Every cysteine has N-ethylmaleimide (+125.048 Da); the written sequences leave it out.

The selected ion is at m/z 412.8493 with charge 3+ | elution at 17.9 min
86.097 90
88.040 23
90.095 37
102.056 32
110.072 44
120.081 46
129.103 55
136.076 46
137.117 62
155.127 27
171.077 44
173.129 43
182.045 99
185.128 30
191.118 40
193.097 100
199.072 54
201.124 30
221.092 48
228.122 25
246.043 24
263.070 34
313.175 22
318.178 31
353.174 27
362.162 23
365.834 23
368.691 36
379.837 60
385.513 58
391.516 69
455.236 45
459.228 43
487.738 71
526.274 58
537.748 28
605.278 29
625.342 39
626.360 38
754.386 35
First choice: DM(ox)GYEVAHNGK (secure, 99%)
Modified residues: oxidation on M2 | Explained intensity: 43% | Species: Drosophila melanogaster | Precursor neutral mass: 1235.526 Da | Residues whose order the peaks leave open: D1-M2, N9-K11
Matched peaks:
a1 88.040
E immonium 102.056
H immonium 110.072
y1-H2O 129.103
Y immonium 136.076
b2-CH4SO 199.072
y4++ 228.122
b2 263.070
y6++ 313.175
y3 318.178
y7-H2O++ 368.691
parent-CH4SO+++ 391.516
y4 455.236
y8++ 459.228
y9++ 487.738
y5 526.274
y6 625.342
y7 754.386

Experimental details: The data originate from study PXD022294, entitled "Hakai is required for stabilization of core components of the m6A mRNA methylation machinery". Sample species: Drosophila melanogaster. The sample: strain: S2R+; material: cells; silac mix: Hakai knockdown (heavy) vs lacZ control knockdown (light), forward. Cleaved with trypsin. Setup: Q Exactive Plus, HCD.